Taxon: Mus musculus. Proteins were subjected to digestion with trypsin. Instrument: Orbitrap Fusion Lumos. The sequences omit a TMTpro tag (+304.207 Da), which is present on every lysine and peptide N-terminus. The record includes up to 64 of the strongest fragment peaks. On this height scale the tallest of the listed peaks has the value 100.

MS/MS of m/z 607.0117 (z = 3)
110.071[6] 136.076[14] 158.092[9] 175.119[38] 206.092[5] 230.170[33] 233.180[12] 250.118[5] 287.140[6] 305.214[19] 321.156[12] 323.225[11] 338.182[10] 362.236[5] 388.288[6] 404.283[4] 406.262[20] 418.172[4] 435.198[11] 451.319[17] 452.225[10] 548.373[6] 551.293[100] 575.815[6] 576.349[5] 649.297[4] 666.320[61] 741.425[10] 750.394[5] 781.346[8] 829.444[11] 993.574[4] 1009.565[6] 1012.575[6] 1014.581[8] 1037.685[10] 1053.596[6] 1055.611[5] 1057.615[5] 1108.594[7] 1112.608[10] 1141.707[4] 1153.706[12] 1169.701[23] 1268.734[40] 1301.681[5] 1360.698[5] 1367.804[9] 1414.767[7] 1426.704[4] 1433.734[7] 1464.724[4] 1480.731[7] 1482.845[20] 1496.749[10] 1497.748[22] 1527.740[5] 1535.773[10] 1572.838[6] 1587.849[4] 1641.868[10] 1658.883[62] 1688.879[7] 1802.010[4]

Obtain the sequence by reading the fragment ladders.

A precursor at m/z 607.0117 with charge 3+ means a neutral mass of 1818.013 Da.

y series from the C-terminal end, starting value H2O + H+ (19.018):
y1 175.119: +156.101 = R
y2 338.182: +163.063 = Y
y3 452.225: +114.043 = N
y4 551.293: +99.068 = V
y5 666.320: +115.027 = D
y6 781.346: +115.026 = D
Last y -> MH+ (whole peptide): 1037.67 = residues not identified by this step

b series | from N-terminus | start H+ (1.007):
b1 406.262: +405.255 = T with the terminal +304.21
b ion 1153.706: +747.444 = residues not identified by this step
b ion 1268.734: +115.028 = D
b ion 1367.804: +99.070 = V
Whole peptide (MH+, less water) minus the last b ion: 433.21 = residues not identified by this step

From b 406.262, y 781.346 and the neutral mass: 632.42 = residues not identified by this step

These singly charged ions give only part of the sequence: T[gap 632.42]DDVNYR.

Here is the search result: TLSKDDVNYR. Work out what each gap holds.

LSK[TMTpro] weighs 632.418, for the gap of 632.42.
The peptide's calculated mass is 1818.013 Da.

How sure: 99%
Peak identities:
  175.119 y1
  338.182 y2
  452.225 y3
  551.293 y4
  666.320 y5
  781.346 y6
  406.262 b1
  1153.706 b5
  1268.734 b6
  1367.804 b7
  741.425 b8^2
  158.092 y1-NH3
  321.156 y2-NH3
  435.198 y3-NH3
  649.297 y5-NH3
  750.394 int SKDD
  136.076 immonium Y
  305.214 tag ion